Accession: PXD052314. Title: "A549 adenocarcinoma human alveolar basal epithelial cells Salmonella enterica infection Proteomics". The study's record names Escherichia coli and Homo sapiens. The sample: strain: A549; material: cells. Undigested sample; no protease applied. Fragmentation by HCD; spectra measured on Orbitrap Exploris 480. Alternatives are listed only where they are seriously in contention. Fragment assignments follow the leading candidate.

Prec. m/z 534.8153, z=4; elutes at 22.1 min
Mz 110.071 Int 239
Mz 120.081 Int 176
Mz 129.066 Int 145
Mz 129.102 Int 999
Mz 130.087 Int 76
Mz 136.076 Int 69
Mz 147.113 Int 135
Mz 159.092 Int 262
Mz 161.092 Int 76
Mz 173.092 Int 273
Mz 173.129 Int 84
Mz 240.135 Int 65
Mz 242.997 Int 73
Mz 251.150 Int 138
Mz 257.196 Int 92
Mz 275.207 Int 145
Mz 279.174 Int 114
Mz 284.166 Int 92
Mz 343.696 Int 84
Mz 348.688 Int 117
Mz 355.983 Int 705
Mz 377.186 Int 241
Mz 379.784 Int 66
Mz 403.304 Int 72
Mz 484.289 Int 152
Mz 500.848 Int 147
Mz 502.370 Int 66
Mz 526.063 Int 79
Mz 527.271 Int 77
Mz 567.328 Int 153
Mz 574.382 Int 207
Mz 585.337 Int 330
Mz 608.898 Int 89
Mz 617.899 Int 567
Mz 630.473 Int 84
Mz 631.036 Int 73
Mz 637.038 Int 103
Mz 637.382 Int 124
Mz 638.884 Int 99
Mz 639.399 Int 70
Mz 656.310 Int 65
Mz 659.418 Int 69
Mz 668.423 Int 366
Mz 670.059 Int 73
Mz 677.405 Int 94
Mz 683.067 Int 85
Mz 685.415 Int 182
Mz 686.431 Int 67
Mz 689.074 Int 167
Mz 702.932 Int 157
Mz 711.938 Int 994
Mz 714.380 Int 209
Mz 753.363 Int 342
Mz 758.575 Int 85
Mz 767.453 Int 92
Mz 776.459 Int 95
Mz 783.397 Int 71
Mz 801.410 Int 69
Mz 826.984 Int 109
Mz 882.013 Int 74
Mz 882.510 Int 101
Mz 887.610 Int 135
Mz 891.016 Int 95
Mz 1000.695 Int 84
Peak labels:
| m/z | ion |
|---|---|
| 129.102 | y1-18 |
| 711.938 | y12^2 |
| 617.899 | y10^2 |
| 668.423 | y11^2 |
| 585.337 | b6 |
| 714.380 | b7 |
| 574.382 | y9^2 |
| 120.081 | immonium F |
| 689.074 | y18^3 |
| 702.932 | y12-18^2 |
| 567.328 | b6-18 |
| 484.289 | b5 |
| 500.848 | y8^2 |
| 129.066 | b2 |
| 275.207 | y2 |
| 887.610 | y7 |
| 147.113 | y1 |
| 348.688 | b7-18^2 |
| 826.984 | y14^2 |
| 637.038 | y16^3 |
| 882.510 | y15-18^2 13C |
| 776.459 | y13^2 |
| 891.016 | y15^2 |
| 257.196 | y2-18 |
| 767.453 | y13-18^2 |
| 284.166 | b6-18^2 |
| 608.898 | y10-18^2 |
| 630.473 | y5 |
| 1000.695 | y8 |
| 130.087 | y1-17 |
| 882.013 | y15-18^2 |
| 670.059 | y17^3 |
| 403.304 | y3 |
| 783.397 | b8-18 |
| 801.410 | b8 |
| 659.418 | y11-18^2 |
| 502.370 | y4 |
| 379.784 | y6^2 |
Possible sequences: {"AGVKQTESTSFLEKKVKKK": "99%"}
Formula: C95H166N26O29
Theoretical neutral mass: 2135.2314 Da
Error: +0.3 ppm
Explained intensity: 64%
Taxon: Homo sapiens
Residues whose order the peaks leave open: none